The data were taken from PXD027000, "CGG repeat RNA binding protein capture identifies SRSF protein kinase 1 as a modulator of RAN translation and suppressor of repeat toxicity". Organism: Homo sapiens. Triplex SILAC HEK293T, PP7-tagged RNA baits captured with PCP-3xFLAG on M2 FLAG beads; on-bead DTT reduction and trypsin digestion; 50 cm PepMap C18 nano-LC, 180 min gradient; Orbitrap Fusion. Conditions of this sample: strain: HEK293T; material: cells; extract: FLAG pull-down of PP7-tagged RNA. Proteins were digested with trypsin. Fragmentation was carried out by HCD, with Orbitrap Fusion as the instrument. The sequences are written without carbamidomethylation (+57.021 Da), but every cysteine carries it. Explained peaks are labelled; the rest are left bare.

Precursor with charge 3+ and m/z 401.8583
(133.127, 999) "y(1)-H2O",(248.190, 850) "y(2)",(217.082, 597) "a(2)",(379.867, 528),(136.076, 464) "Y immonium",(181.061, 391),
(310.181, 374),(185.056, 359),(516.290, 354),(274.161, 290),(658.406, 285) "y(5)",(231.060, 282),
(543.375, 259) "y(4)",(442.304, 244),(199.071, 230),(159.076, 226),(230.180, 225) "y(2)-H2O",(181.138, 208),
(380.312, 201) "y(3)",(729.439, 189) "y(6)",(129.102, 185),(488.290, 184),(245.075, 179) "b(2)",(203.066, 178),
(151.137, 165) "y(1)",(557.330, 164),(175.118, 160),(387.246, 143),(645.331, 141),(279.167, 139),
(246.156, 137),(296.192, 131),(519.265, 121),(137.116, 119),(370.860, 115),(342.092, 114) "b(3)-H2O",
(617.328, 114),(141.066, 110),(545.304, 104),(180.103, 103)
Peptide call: DEDDADYK[Label:2H(4)]PK[Label:2H(4)]
Assignment confidence: very strong
Chemical formula: C50H66[2H]8N12O22
Theoretical neutral mass: 1202.5543 Da
Explained intensity: 44%
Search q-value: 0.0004
Protein: DNA topoisomerase 1 (TOP1, P11387)
Location: 141-150
Order not fixed by the main ion series: D1-E2